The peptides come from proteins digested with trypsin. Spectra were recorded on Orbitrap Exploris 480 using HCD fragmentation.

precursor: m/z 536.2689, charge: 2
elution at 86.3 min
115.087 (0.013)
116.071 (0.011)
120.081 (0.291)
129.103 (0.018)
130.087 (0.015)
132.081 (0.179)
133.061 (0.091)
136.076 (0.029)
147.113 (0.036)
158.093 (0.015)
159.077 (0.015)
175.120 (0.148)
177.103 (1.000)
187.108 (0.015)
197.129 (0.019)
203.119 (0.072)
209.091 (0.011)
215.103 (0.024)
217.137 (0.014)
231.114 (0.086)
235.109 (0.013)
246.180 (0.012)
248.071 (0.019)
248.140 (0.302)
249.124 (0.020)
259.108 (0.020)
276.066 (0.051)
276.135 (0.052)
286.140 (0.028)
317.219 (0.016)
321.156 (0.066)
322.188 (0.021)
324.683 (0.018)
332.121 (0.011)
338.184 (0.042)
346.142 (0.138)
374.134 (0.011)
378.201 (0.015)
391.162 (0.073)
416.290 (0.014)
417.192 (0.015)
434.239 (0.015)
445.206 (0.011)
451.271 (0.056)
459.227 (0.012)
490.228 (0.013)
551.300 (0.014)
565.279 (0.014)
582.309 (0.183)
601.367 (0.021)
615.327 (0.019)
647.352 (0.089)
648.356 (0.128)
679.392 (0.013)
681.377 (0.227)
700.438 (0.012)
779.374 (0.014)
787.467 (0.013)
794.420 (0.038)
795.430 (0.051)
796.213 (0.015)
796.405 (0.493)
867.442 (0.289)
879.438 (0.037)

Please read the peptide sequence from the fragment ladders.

In neutral form, the 2+ precursor at m/z 536.2689 has a mass of 1070.523 Da.

Take water plus a proton (19.018) as the start and read the y series from the C-terminus:
y1 175.120: +156.102 = R
y2 338.184: +163.064 = Y
y3 451.271: +113.087 = L/I
y4 582.309: +131.038 = M
y5 681.377: +99.068 = V
y6 796.405: +115.028 = D
y7 867.442: +71.037 = A
Delta mass, final y ion to intact peptide (MH+): 204.09 = F with the terminal +57.02

The b-ion series, read from the N-terminus, with a start of 1.007 (one proton):
b2 276.135: +275.128 = possibly F + Q, or K + M(+15.99) (order not shown)
b3 391.162: +115.027 = D
b4 490.228: +99.066 = V

The peptide matched here is (+57.02)-FADVMIYR; its mass is calculated as 1070.522 Da. Caveat: nothing in these steps tells L from I.

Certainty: 85%
Peak identities: 120.08 = immonium F | 136.08 = immonium Y | 158.09 = y1-NH3 | 175.12 = y1 | 177.10 = a1 | 187.11 = internal-DV-CO | 215.10 = internal-DV | 248.14 = a2 | 276.14 = b2 | 286.14 = internal-ADV | 321.16 = y2-NH3 | 338.18 = y2 | 346.14 = internal-DVM | 391.16 = b3 | 434.24 = y3-NH3 | 451.27 = y3 | 459.23 = internal-DVMI | 490.23 = b4 | 565.28 = y4-NH3 | 582.31 = y4 | 681.38 = y5 | 779.37 = y6-NH3 | 796.41 = y6 | 867.44 = y7